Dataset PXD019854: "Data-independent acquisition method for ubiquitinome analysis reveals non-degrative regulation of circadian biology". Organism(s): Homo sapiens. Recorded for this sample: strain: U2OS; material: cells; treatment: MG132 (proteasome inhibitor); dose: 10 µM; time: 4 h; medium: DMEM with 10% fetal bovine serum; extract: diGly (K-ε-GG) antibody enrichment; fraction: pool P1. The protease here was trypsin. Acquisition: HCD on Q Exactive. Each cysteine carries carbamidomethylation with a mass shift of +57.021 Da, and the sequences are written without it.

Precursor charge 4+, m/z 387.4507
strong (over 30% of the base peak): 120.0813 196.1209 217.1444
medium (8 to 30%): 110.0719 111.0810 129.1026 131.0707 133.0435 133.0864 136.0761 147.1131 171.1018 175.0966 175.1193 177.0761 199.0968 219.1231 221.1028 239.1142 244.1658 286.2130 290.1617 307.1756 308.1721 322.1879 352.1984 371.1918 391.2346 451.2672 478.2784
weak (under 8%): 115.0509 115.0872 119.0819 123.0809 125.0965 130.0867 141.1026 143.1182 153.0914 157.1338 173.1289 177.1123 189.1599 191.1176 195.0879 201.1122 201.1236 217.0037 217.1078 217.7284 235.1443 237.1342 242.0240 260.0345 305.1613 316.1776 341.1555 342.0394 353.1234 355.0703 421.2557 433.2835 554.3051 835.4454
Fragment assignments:
110.0719: imm(H)
120.0813: imm(F)
133.0435: imm(C(cam))
175.1193: y(1)
221.1028: b(2)-H2O
239.1142: b(2)
305.1613: y(2)-NH3
322.1879: y(2)
352.1984: b(3)
421.2557: y(3)
451.2672: b(4)
478.2784: y(4)
835.4454: y(6)
Putative peptide: HTLVTCDK(+114.04)GVFR 0.99
Elemental formula: C66H107N21O20S
Calculated mass: 1545.7722 Da
Intensity explained: 30%
Bonds covered: 8 of 11
Source protein: Cyclin-I (CCNI, Q14094)
Residues: 267-278
Observed mass: 1545.774 Da
Residues whose order the peaks leave open: H1-T2, T5-C6, D7-K8